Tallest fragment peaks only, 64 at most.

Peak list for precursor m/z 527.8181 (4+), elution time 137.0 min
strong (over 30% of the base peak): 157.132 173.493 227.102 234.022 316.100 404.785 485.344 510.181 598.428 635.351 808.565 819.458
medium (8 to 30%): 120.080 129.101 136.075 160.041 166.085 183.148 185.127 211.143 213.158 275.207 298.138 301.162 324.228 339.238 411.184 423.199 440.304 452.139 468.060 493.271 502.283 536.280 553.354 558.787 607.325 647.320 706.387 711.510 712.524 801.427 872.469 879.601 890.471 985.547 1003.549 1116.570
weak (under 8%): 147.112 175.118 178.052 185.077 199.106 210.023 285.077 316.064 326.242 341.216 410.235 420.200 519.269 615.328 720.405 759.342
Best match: LAN(deam)GLHLVPSPEAPILPLKK
How sure: good
Molecular formula: C99H166N24O26
Precursor mass error: +1.3 ppm
Bond coverage: 12 of 19
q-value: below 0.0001
Protein match: SAM and SH3 domain-containing protein 1 (Sash1, P59808)
Residues: 987-1006
Species: Mus musculus
Order not fixed by the main ion series: L1-A2, N3-H6, P9-S10, P11-E12, P17-L18
Identified fragments: 147.112 -> y1; 275.207 -> y2; 485.344 -> y4; 598.428 -> y5; 711.510 -> y6; 808.565 -> y7; 404.785 -> y7++; 879.601 -> y8; 440.304 -> y8++; 553.354 -> y10++; 185.127 -> b2; 607.325 -> b6; 720.405 -> b7; 819.458 -> b8; 410.235 -> b8++; 1003.549 -> b10; 502.283 -> b10++; 615.328 -> b12++; 129.101 -> y1-H2O; 985.547 -> b10-H2O; 493.271 -> b10-H2O++; 157.132 -> a2; 183.148 -> int. PI-CO; 199.106 -> int. PE-CO; 211.143 -> int. PI; 213.158 -> int. LV; 227.102 -> int. PE; 298.138 -> int. PEA; 324.228 -> int. PIL; 339.238 -> int. PLK; 411.184 -> int. PSPE; 423.199 -> int. N(deam)GLH

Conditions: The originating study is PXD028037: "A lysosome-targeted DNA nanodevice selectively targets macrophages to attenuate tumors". The sample was obtained from Mus musculus. Protease: trypsin. The measurements used Orbitrap Fusion Lumos as the mass spectrometer and HCD for fragmentation.